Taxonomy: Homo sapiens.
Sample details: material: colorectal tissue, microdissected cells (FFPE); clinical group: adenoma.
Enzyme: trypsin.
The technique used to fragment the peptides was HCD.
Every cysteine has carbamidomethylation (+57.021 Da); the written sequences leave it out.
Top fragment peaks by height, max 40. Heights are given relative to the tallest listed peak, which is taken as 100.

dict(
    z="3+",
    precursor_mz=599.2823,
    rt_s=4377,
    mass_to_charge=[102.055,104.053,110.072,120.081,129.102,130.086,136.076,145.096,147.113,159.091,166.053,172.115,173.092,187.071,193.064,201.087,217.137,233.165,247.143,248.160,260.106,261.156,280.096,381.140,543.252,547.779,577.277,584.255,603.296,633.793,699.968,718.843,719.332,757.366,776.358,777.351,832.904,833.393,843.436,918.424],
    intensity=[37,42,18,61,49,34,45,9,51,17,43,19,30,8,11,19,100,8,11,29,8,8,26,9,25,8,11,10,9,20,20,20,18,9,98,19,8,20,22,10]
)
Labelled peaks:
mz,ion
147.113,y1 +K
248.160,y2 +T
584.255,y10^2
633.793,y11^2 +V
718.843,y13^2 +AV
776.358,y14^2 +D
832.904,y15^2 +I
129.102,y1-18
130.086,y1-17
217.137,a2
187.071,internal DA
102.055,imm E
104.053,imm M
First choice: MIDAVVTSRSEDDETK
Assignment confidence: probable, 90%
Calculated monoisotopic mass: 1794.8306 Da | Precursor error: -3.1 ppm | Explained intensity: 50% | Bond coverage: 7 of 15 | Organism: Homo sapiens | Precursor neutral mass: 1794.825 Da